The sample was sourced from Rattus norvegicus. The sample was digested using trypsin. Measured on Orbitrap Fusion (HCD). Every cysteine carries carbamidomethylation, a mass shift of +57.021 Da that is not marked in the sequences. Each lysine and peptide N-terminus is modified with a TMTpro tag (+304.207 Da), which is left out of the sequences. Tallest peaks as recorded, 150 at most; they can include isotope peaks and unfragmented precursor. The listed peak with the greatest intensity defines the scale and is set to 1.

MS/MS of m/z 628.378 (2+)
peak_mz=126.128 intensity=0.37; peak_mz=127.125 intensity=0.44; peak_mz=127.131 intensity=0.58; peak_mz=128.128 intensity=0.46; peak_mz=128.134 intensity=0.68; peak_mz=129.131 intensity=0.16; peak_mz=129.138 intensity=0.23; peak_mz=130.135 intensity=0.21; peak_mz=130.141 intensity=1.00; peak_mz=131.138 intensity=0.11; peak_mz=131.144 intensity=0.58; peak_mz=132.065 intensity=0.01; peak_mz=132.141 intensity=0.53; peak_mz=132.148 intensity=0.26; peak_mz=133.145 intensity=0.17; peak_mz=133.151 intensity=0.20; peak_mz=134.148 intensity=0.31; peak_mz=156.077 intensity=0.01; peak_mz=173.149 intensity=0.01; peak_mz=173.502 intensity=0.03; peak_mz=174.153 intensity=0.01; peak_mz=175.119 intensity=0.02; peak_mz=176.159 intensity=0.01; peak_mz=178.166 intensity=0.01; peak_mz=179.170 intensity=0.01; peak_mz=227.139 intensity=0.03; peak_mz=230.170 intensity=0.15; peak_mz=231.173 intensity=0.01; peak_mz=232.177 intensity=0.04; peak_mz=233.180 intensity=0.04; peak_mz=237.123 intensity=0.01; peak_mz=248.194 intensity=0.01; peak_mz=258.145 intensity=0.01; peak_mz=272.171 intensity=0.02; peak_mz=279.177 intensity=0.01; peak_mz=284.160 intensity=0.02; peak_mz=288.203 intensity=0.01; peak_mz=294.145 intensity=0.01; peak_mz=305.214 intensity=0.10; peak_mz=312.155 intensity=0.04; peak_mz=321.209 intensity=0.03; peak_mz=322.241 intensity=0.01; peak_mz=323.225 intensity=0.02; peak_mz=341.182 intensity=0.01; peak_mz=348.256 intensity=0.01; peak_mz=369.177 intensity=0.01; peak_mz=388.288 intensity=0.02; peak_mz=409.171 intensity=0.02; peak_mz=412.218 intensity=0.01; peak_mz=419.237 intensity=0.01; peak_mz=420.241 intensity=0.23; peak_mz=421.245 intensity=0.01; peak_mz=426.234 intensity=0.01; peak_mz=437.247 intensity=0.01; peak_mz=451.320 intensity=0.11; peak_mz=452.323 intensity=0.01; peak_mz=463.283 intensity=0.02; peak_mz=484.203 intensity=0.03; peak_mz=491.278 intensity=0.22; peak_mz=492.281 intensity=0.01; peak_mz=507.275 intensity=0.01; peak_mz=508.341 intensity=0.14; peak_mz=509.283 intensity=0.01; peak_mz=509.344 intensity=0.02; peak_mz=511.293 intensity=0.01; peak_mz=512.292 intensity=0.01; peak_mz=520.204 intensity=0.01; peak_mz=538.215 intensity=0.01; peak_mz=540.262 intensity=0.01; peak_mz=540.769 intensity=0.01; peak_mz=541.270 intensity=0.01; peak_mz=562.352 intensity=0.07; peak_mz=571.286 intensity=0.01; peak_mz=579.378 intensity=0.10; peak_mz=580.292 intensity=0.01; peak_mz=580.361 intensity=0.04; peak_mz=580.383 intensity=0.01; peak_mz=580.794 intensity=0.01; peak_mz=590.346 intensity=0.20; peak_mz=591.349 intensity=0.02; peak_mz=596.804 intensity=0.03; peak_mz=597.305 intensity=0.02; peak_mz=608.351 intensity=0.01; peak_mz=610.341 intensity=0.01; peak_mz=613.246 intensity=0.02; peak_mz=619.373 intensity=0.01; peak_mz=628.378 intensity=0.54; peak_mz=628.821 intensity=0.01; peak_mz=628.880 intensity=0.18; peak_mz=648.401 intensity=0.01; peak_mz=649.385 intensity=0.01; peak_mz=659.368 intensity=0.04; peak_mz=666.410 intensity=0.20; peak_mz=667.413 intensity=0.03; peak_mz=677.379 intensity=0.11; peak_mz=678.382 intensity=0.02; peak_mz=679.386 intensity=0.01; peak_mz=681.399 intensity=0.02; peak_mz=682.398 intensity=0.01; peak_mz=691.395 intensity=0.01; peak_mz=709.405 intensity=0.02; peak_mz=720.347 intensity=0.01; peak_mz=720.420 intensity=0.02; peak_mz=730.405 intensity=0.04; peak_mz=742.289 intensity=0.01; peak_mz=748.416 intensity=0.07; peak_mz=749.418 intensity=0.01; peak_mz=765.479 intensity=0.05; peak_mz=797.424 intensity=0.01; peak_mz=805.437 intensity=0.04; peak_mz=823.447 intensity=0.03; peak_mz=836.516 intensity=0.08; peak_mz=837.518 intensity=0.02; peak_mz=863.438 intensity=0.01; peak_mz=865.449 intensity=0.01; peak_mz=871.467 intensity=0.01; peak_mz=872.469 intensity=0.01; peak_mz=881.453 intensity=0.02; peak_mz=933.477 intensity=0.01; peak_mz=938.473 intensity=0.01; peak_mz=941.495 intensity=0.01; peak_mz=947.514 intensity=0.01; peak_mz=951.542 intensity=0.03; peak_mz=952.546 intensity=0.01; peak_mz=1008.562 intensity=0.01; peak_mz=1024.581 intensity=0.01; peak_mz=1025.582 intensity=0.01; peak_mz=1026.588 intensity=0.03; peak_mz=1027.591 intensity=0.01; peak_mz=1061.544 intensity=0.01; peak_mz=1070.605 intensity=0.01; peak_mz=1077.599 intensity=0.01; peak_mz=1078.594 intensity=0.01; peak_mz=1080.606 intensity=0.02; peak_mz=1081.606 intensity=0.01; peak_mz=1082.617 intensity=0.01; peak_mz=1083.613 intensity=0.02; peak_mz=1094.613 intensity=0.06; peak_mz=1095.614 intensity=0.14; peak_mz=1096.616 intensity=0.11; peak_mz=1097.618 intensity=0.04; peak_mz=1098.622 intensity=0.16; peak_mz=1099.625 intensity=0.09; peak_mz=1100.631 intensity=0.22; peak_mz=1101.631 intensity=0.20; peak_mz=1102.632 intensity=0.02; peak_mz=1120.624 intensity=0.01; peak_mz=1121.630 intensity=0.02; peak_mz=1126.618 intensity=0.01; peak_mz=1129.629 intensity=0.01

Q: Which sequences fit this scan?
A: DAVSAGK
ID confidence: 99%

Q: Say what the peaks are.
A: 130.141 -> reporter ion, 128.134 -> reporter ion, 127.131 -> reporter ion, 131.144 -> reporter ion, 628.378 -> p²⁺, 132.141 -> reporter ion, 128.128 -> reporter ion, 127.125 -> reporter ion, 126.128 -> reporter ion, 134.148 -> reporter ion, 132.148 -> reporter ion, 129.138 -> reporter ion, 420.241 -> b1, 491.278 -> b2, 130.135 -> reporter ion, 666.410 -> y4, 590.346 -> b3, 133.151 -> reporter ion, 628.880 -> p²⁺ 13C, 133.145 -> reporter ion, 129.131 -> reporter ion, 508.341 -> y2, 451.320 -> y1, 677.379 -> b4, 131.138 -> reporter ion, 579.378 -> y3, 305.214 -> tag ion, 836.516 -> y6, 562.352 -> a3, 748.416 -> b5, 765.479 -> y5, 805.437 -> b6, 730.405 -> b5-H2O, 659.368 -> b4-H2O, 667.413 -> y4 13C, 463.283 -> a2, 591.349 -> b3 13C, 678.382 -> b4 13C, 509.344 -> y2 13C, 837.518 -> y6 13C, 720.420 -> a5, 619.373 -> p-H2O²⁺, 492.281 -> b2 13C, 749.418 -> b5 13C, 649.385 -> y4-NH3, 679.386 -> b4 13C2, 648.401 -> y4-H2O, 452.323 -> y1 13C, 421.245 -> b1 13C, 580.383 -> y3 13C, 258.145 -> internal-AVS

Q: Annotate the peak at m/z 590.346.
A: m/z 590.346 corresponds to b3, i.e. the first 3 residues (DAV), charge 1+.